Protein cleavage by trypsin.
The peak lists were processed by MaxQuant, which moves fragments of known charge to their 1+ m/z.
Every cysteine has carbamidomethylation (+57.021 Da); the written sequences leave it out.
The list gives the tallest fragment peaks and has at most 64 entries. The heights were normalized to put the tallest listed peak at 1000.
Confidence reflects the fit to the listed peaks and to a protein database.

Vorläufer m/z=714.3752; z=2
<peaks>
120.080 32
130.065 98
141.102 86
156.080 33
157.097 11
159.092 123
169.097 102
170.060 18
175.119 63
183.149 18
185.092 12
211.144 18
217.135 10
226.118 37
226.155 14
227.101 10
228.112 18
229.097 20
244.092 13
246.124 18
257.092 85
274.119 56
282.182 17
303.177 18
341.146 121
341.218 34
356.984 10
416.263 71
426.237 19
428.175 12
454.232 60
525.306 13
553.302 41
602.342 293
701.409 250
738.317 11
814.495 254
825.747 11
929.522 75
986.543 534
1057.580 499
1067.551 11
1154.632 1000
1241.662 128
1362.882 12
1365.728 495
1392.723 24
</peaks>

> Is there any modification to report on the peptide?
None.

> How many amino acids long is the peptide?
12 residues in total.

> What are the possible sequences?
WSPAGDLVWLQR - 0.99

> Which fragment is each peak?
175.12	y1
303.18	y2
416.26	y3
602.34	y4
701.41	y5
814.50	y6
929.52	y7
986.54	y8
1057.58	y9
1154.63	y10
1241.66	y11
274.12	b2
246.12	a2
141.10	int PA-CO
157.10	int SP-CO
169.10	int PA
185.09	int SP
226.12	int PAG
244.09	int AGD
341.15	int PAGD
454.23	int PAGDL
553.30	int PAGDLV
159.09	Imm-W

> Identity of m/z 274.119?
At m/z 274.119 the ion is b2, which denotes the first 2 residues (WS), charge 1+.

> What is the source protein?
Acylamino-acid-releasing enzyme (LOC113492196, A0A7E5VAP2, Trichoplusia ni), residues 287 to 298.